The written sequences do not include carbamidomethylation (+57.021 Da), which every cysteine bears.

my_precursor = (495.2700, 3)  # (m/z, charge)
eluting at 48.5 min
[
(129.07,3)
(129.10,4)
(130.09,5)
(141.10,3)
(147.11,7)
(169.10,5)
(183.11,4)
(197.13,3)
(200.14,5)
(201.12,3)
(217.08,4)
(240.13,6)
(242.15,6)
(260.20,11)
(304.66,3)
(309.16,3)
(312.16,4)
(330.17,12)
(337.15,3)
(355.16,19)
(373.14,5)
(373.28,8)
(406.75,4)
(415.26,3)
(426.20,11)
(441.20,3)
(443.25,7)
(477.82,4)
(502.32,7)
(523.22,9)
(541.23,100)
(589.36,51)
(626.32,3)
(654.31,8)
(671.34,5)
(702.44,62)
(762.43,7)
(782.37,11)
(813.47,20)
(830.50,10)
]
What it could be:
* PAADADLQLSEILK 0.99
Precursor error: -3.2 ppm; Share of listed intensity explained: 91%; Neutral mass: 1482.788 Da; Residues the ladder does not order: P1-A2
Identified fragments: y1 (147.11); y2 (260.20); y3 (373.28); y4 (502.32); y5 (589.36); y6 (702.44); y7 (830.50); b2 (169.10); b3 (240.13); b4 (355.16); b5 (426.20); b6 (541.23); b7 (654.31); b8 (782.37); y1-H2O (129.10); y1-NH3 (130.09); y7-NH3 (813.47); y7-H2O^2+ (406.75); b4-H2O (337.15); b6-H2O (523.22); a2 (141.10); a7 (626.32); int(LS-H2O) (183.11); int(LS) (201.12); int(SE) (217.08); int(LQ) (242.15); int(LSE-H2O) (312.16); int(LSE) (330.17); int(ADAD) (373.14); int(LSEI) (443.25)

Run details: organism=Homo sapiens. The protease used was trypsin. Spectra were acquired by HCD fragmentation.